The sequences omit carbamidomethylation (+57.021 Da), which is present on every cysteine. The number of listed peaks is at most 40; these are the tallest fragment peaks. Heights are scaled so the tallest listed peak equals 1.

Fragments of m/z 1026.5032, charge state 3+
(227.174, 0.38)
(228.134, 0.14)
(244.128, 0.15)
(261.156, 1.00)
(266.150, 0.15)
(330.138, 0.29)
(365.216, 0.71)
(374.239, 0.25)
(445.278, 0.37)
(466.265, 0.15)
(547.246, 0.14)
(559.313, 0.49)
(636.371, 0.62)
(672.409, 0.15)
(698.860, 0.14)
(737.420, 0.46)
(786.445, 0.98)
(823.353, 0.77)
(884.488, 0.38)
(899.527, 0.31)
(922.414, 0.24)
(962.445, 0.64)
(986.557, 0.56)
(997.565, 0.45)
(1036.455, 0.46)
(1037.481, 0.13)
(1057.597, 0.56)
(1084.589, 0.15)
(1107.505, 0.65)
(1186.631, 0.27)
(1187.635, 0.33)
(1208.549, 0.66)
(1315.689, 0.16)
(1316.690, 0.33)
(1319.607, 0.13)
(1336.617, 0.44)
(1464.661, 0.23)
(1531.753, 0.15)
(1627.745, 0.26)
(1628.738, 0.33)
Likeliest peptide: LIEN[Deamidated]VDPEKAVQLYQQTANVFENEER
Confidence in the match: 0.50
Runners-up: LIENVDPEKAVQ[Deamidated]LYQQTANVFENEER 0.35
Too few site-determining ions to place the modification firmly.
Protein match: Gamma-soluble NSF attachment protein (NAPG, Q99747)
Matched peaks for the leading candidate: 227.174 is b2, 330.138 is y5-NH3²⁺, 547.246 is y4, 823.353 is y6, 922.414 is y7, 1036.455 is y8, 1107.505 is y9, 1208.549 is y10, 1336.617 is y11, 1464.661 is y12, 1627.745 is y13, 1628.738 is y13 iso1

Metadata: The biological source of the sample is Homo sapiens. Conditions of this sample: clinical group: rheumatoid arthritis; material: CD4+ T cells; treatment: tocilizumab; time: 4 months; method: LC-MS/MS Q Exactive. Proteolysis was carried out with trypsin. Fragmentation was carried out by HCD.